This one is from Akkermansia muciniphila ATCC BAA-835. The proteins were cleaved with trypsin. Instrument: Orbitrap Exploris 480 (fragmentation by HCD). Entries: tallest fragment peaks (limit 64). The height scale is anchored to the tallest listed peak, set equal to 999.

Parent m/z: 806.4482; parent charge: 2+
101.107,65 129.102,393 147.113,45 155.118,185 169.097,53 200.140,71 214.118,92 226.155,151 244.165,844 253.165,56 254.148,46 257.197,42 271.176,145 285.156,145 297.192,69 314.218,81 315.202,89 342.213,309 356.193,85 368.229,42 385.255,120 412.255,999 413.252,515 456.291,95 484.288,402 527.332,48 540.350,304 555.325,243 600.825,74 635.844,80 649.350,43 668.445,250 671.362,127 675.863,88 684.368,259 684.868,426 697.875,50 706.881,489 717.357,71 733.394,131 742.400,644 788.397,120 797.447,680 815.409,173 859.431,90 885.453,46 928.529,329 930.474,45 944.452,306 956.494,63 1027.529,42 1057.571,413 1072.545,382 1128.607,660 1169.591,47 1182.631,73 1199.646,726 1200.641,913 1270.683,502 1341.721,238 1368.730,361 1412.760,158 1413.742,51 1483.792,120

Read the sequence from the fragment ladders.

The precursor ion (m/z 806.4482, charge 2+) has a neutral mass of 1610.882 Da.

For the y series, read from the C-terminus and start from water plus a proton (19.018):
y1 147.113: +128.095 = K
y2 244.165: +97.052 = P
y3 315.202: +71.037 = A
y4 412.255: +97.053 = P
y5 540.350: +128.095 = K
y6 668.445: +128.095 = K
y8 928.529: +260.084 = possibly E + M (order not shown)
y9 1057.571: +129.042 = E
y10 1128.607: +71.036 = A
y11 1199.646: +71.039 = A
y12 1270.683: +71.037 = A
y13 1341.721: +71.038 = A
y14 1412.760: +71.039 = A
y15 1483.792: +71.032 = A
Mass difference, last y ion to MH+: 128.10 = K

b series, reading in from the N-terminus, initial value a proton (1.007):
b2 200.140: +199.133 = possibly A + K (order not shown)
b3 271.176: +71.036 = A
b4 342.213: +71.037 = A
b5 413.252: +71.039 = A
b6 484.288: +71.036 = A
b7 555.325: +71.037 = A
b8 684.368: +129.043 = E
b9 815.409: +131.041 = M
b10 944.452: +129.043 = E
b11 1072.545: +128.093 = K
b12 1200.641: +128.096 = K
b14 1368.730: +168.089 = possibly A + P (order not shown)
From: last b ion; to: whole peptide (MH+ - H2O); difference: 225.15 = possibly K + P (order not shown)

Match = KAAAAAAEMEKKPAPK, mass (calc.) = 1610.881 Da.

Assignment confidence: confident, 99%
Marked peaks: a1 (101.107); y1-H2O (129.102); y1 (147.113); internal PA (169.097); b2 (200.140); internal AAA (214.118); y2-H2O (226.155); y2 (244.165); b3-H2O (253.165); b3-NH3 (254.148); internal KK (257.197); b3 (271.176); internal AAAA (285.156); y3-H2O (297.192); a4 (314.218); y3 (315.202); b4 (342.213); a5 (385.255); y4 (412.255); b5 (413.252); a6 (456.291); b6 (484.288); a7 (527.332); y5 (540.350); b7 (555.325); b12(2+) (600.825); y12(2+) (635.844); b13(2+) (649.350); y6 (668.445); y13(2+) (671.362); b14-H2O(2+) (675.863); b8 (684.368); b14(2+) (684.868); y14-H2O(2+) (697.875); y14(2+) (706.881); b15(2+) (733.394); y15(2+) (742.400); parent-H2O(2+) (797.447); b9 (815.409); y8 (928.529); b10 (944.452); y9 (1057.571); b11 (1072.545); y10 (1128.607); b12-H2O (1182.631); y11 (1199.646); b12 (1200.641); y12 (1270.683); y13 (1341.721); b14 (1368.730); y14 (1412.760); y15 (1483.792)